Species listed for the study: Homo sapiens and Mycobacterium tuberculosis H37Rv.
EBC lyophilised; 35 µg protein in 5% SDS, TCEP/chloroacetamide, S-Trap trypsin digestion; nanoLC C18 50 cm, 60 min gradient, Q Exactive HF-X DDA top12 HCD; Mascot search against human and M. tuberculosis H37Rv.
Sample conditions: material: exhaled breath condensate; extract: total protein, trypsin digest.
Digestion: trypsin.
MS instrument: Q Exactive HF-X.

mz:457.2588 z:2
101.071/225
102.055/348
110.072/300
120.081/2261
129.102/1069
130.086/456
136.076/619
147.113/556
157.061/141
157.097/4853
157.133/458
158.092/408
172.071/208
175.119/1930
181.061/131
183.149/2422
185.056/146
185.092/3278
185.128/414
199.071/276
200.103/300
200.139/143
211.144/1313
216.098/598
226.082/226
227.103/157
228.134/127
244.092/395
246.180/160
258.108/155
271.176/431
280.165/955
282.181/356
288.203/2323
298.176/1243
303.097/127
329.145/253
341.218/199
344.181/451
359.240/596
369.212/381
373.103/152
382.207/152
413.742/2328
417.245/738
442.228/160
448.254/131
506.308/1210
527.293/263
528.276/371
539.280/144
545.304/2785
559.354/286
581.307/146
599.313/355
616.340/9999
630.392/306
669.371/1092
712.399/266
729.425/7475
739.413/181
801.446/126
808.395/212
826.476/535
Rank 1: SPLAQELR (prob. 99%)
Modifications: none; Formula: C39H68N12O13; Calculated monoisotopic mass: 912.5029 Da; Backbone bonds with an ion: 7 of 7; Source protein: Apolipoprotein A-I (APOA1, P15497); Species: Bos taurus; Neutral mass: 912.503 Da
What each peak is: 616.34 -> y5+; 729.43 -> y6+; 157.10 -> a2+; 185.09 -> b2+; 545.30 -> y4+; 183.15 -> internal-PL-CO; 413.74 -> y7++; 288.20 -> y2+; 175.12 -> y1+; 211.14 -> internal-PL; 298.18 -> b3+; 280.17 -> b3-H2O+; 417.25 -> y3+; 826.48 -> y7+; 157.13 -> internal-LA-CO; 271.18 -> y2-NH3+; 185.13 -> internal-LA; 158.09 -> y1-NH3+; 369.21 -> b4+; 528.28 -> y4-NH3+; 282.18 -> internal-PLA; 599.31 -> y5-NH3+; 102.06 -> E immonium; 200.10 -> internal-AQ; 712.40 -> y6-NH3+; 527.29 -> y4-H2O+; 329.15 -> internal-AQE; 101.07 -> Q immonium; 341.22 -> a4+; 442.23 -> internal-LAQE; 258.11 -> internal-QE; 539.28 -> internal-PLAQE; 448.25 -> precursor-H2O++